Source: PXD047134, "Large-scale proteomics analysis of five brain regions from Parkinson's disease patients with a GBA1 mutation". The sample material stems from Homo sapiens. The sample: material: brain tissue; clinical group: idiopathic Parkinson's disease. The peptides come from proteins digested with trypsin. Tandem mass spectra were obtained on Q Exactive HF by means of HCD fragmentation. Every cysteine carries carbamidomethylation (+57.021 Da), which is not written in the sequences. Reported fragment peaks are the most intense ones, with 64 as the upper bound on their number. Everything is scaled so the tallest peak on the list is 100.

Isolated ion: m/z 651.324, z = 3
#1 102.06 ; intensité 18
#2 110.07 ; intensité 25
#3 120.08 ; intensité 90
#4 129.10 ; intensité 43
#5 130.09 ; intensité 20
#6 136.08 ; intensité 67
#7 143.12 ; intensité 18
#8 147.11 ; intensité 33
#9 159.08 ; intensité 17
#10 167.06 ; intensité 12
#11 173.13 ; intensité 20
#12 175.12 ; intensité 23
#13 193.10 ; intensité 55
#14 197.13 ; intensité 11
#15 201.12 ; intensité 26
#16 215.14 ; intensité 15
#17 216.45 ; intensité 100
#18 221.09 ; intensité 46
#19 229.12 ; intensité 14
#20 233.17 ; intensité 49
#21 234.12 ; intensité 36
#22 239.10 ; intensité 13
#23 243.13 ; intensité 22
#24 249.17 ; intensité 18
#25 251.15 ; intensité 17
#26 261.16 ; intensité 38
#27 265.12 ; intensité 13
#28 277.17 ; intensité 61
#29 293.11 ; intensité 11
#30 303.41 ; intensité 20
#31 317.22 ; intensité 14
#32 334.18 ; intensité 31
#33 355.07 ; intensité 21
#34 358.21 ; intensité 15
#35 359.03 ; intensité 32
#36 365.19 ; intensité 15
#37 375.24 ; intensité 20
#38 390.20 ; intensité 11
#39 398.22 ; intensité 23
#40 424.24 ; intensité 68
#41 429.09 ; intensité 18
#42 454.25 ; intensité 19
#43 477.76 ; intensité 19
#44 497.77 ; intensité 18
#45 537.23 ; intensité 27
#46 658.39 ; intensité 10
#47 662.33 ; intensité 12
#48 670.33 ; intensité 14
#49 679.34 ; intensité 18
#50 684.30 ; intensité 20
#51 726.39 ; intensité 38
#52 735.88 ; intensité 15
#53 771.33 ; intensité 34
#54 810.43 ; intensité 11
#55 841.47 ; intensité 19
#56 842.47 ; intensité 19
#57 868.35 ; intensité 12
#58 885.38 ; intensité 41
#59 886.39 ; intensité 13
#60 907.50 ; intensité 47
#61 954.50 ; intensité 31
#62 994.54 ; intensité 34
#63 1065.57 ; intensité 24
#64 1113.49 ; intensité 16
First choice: KHEAFLLDLNSFGDSMK (99%)
Taxon: Homo sapiens
Observed mass: 1950.950 Da
Ions assigned: immonium F at 120.08, y1-H2O at 129.10, y8 at 885.38, b6 at 726.39, y7 at 771.33, y1 at 147.11, b8 at 954.50, y5 at 537.23, immonium H at 110.07, y6 at 684.30, y1-NH3 at 130.09, b8²⁺ at 477.76, immonium E at 102.06, y10 at 1113.49, y3 at 365.19, y12²⁺ at 670.33, y8-NH3 at 868.35